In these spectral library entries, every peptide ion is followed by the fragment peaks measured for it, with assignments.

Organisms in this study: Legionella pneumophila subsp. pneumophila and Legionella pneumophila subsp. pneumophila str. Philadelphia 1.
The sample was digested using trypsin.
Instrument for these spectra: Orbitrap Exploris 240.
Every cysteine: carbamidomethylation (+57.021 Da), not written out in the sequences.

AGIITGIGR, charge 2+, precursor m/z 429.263
<pre>
pic 120.080 intensité 520
pic 129.066 intensité 55 = b2
pic 129.102 intensité 124
pic 130.086 intensité 81
pic 136.076 intensité 192
pic 143.117 intensité 73 = int GI-CO
pic 147.112 intensité 118
pic 158.093 intensité 30 = y1-NH3
pic 171.113 intensité 34 = int GI
pic 175.118 intensité 97 = y1
pic 187.144 intensité 33 = int IT-CO
pic 197.129 intensité 38 = int IT-H2O
pic 199.180 intensité 119 = int II-CO
pic 205.097 intensité 26
pic 214.156 intensité 44 = a3
pic 215.113 intensité 59 = y2-NH3
pic 215.139 intensité 54 = int IT
pic 226.119 intensité 20
pic 227.175 intensité 27 = int II
pic 232.140 intensité 57 = y2
pic 237.123 intensité 20
pic 242.150 intensité 319 = b3
pic 244.129 intensité 25
pic 251.150 intensité 39
pic 253.093 intensité 89
pic 262.139 intensité 115
pic 265.118 intensité 22
pic 272.160 intensité 28 = int ITG
pic 282.119 intensité 21
pic 283.144 intensité 76
pic 294.665 intensité 88
pic 299.686 intensité 28 = y6-H2O^2
pic 311.138 intensité 33
pic 322.188 intensité 26
pic 327.240 intensité 35
pic 343.199 intensité 22
pic 345.177 intensité 22
pic 345.225 intensité 36 = y3
pic 357.248 intensité 19
pic 359.027 intensité 48
pic 363.187 intensité 156
pic 372.140 intensité 154
pic 385.224 intensité 34 = y4-NH3
pic 390.151 intensité 332
pic 390.215 intensité 21
pic 402.245 intensité 403 = y4
pic 416.204 intensité 44
pic 421.257 intensité 50
pic 459.267 intensité 27
pic 475.240 intensité 31
pic 478.277 intensité 147
pic 485.293 intensité 20
pic 486.278 intensité 20
pic 503.298 intensité 999 = y5
pic 508.239 intensité 27
pic 513.277 intensité 23
pic 526.248 intensité 109
pic 598.365 intensité 39 = y6-H2O
pic 599.356 intensité 24 = y6-NH3
pic 616.379 intensité 739 = y6
pic 625.349 intensité 46
pic 673.319 intensité 107
pic 729.464 intensité 40 = y7
pic 786.483 intensité 56 = y8
</pre>
ID confidence: secure

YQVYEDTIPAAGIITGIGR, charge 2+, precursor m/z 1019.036
<pre>
pic 136.076 intensité 189 = imm(Y)
pic 175.119 intensité 26 = y1
pic 181.097 intensité 112
pic 228.134 intensité 21 = int QV
pic 232.140 intensité 45 = y2
pic 235.145 intensité 22 = int VY-CO
pic 263.137 intensité 24 = int VY
pic 264.135 intensité 16 = a2
pic 272.170 intensité 16
pic 275.102 intensité 46 = b2-NH3
pic 292.129 intensité 459 = b2
pic 293.136 intensité 92
pic 297.155 intensité 15 = int PAAG
pic 328.115 intensité 18
pic 391.197 intensité 170 = b3
pic 393.189 intensité 13
pic 402.244 intensité 35 = y4
pic 408.138 intensité 31 = int YED
pic 410.237 intensité 18 = int PAAGI
pic 491.176 intensité 36
pic 503.213 intensité 14
pic 503.294 intensité 42 = y5
pic 507.203 intensité 18
pic 509.194 intensité 22
pic 526.267 intensité 15 = a4
pic 554.264 intensité 14 = b4
pic 590.243 intensité 20
pic 604.265 intensité 26
pic 608.256 intensité 16
pic 616.380 intensité 38 = y6
pic 683.297 intensité 17 = b5
pic 703.331 intensité 13
pic 704.337 intensité 15
pic 719.303 intensité 15
pic 786.482 intensité 60 = y8
pic 832.389 intensité 14
pic 857.524 intensité 35 = y9
pic 881.361 intensité 31 = b7-H2O
pic 882.370 intensité 34 = b7-H2O isotope
pic 883.360 intensité 13
pic 899.369 intensité 19 = b7
pic 900.379 intensité 31
pic 928.555 intensité 23 = y10
pic 967.449 intensité 13
pic 994.453 intensité 16 = b8-H2O
pic 995.456 intensité 21
pic 1007.601 intensité 14 = y11-H2O
pic 1008.594 intensité 24 = y11-NH3
pic 1025.610 intensité 855 = y11
pic 1026.612 intensité 999 = y11 isotope
pic 1138.693 intensité 77 = y12
pic 1139.694 intensité 91 = y12 isotope
pic 1239.744 intensité 61 = y13
pic 1240.744 intensité 100
pic 1354.772 intensité 67 = y14
pic 1355.772 intensité 134
pic 1466.802 intensité 15
pic 1483.814 intensité 57 = y15
pic 1484.816 intensité 127
pic 1646.922 intensité 46
pic 1647.878 intensité 187
pic 1648.857 intensité 114
pic 1745.945 intensité 22 = y17
pic 1746.948 intensité 99
</pre>
ID confidence: secure